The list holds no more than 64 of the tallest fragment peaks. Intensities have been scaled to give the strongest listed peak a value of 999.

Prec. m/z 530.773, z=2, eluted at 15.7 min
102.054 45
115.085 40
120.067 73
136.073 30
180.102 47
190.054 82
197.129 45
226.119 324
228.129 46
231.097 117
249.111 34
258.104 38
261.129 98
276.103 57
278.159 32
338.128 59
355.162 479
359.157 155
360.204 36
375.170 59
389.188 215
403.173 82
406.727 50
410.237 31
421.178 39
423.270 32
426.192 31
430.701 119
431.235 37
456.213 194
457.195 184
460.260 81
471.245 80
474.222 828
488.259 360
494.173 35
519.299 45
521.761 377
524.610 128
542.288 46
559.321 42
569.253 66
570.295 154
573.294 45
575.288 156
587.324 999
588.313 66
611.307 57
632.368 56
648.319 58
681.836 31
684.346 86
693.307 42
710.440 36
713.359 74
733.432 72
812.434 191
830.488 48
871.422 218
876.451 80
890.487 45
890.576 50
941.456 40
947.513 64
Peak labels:
y1 +T: 120.067
y2 +E: 249.111
y4 +PQ: 474.222
y5 +V: 573.294
b2 +LM[Oxidation]: 261.129
b3 +Q: 389.188
b4 +V: 488.259
b5 +V: 587.324
b7 +PQ: 812.434
y1-H2O: 102.054
y2-H2O: 231.097
y3-H2O: 359.157
y4-H2O: 456.213
y4-NH3: 457.195
b2-CH4SO: 197.129
b5-NH3: 570.295
a4: 460.260
precursor-H2O^2+: 521.761
int. PQ: 226.119
int. M[Oxidation]Q: 276.103
int. PQE: 355.162
int. M[Oxidation]QV: 375.170
Putative peptide: LM[Oxidation]QVVPQET
Estimated probability: 0.99
Close rivals: n/a
Theoretical neutral mass: 1059.5270 Da
Backbone bonds with an ion: 6 of 8
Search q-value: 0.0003
Protein match: Large neutral amino acids transporter small subunit 1 (SLC7A5, Q01650)
Organism: Homo sapiens
Neutral mass: 1059.531 Da
Residues the ladder does not order: L1-M2, P6-Q7

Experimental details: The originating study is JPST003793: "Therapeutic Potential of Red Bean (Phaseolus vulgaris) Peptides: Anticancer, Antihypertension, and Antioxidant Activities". Origin (species): Homo sapiens. The sample: strain: SiHa (cervical carcinoma); material: cells; treatment: RB-8 peptide (LIIPATSTKFL); dose: 490.625 µg/mL; time: 24 h; medium: DMEM with 10% fetal bovine serum; method: nanoLC-Q-TOF shotgun proteomics. Cleavage enzyme: trypsin.